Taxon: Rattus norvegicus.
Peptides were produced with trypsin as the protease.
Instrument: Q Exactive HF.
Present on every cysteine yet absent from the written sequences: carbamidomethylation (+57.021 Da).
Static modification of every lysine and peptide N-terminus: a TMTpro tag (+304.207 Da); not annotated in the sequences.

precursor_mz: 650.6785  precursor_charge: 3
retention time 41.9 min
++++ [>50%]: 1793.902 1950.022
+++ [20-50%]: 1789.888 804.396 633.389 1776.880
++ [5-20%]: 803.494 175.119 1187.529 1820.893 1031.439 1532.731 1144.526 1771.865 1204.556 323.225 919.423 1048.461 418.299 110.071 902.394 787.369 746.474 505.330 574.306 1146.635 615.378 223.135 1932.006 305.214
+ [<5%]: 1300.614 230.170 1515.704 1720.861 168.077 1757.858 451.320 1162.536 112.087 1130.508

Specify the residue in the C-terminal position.
Arginine, symbol R.

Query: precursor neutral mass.
Computed: 1949.014 Da. Method: (m/z − 1.00728) × 3.

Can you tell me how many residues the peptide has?
14 amino acid residues.

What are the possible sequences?
LSQIGVEN(+0.98)TEENRR
Reliability: confident

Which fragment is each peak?
175.119 is y1 +R, 223.135 is y3^2 +NR, 574.306 is y4 +E, 804.396 is y6 +TE, 919.423 is y7 +N(+0.98), 1048.461 is y8 +E, 1204.556 is y10 +GV, 1532.731 is y13 +SQI, 418.299 is b1 +L, 505.330 is b2 +S, 633.389 is b3 +Q, 746.474 is b4 +I, 803.494 is b5 +G, 1146.635 is b8 +VEN(+0.98), 787.369 is y6-NH3, 902.394 is y7-NH3, 1031.439 is y8-NH3, 1130.508 is y9-NH3, 1187.529 is y10-NH3, 1300.614 is y11-NH3, 1515.704 is y13-NH3, 615.378 is b3-H2O, 1950.022 is precursor, 112.087 is R-NH3 immonium, 305.214 is whole tag

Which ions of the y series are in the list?
y1, y3, y4, y6, y7, y8, y10 and y13.

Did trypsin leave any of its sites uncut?
Uncut after R13; total 1.

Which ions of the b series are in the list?
b1, b2, b3, b4, b5 and b8.

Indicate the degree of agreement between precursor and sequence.
The calculated m/z comes out at 650.6786, for an error of -0.1 ppm.